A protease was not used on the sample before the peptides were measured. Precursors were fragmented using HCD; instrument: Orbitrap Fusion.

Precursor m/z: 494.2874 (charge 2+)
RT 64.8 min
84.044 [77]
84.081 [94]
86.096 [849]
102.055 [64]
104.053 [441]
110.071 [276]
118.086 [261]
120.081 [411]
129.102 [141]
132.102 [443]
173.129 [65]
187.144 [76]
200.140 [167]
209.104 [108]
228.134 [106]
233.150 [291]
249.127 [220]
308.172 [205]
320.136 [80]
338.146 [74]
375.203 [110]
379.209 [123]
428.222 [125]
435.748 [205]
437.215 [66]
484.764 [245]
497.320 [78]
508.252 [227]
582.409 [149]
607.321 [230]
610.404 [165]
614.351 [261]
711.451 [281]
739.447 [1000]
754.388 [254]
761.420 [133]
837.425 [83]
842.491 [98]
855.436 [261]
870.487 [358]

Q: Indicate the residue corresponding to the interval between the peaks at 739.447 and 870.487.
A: The gap equals 131.040 and corresponds to methionine (M), which has a residue mass of 131.040.

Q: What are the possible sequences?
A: VLRGALEMV
Conf.: confident

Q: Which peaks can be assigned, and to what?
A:
- b7, 739.447
- imm L/I, 86.096
- imm M, 104.053
- b8, 870.487
- a7, 711.451
- y1, 118.086
- y2, 249.127
- b8^2, 435.748
- b6, 610.404
- a6, 582.409
- y7-H2O^2, 379.209
- a8, 842.491
- b5, 497.320
- imm E-H2O, 84.044
- imm E, 102.055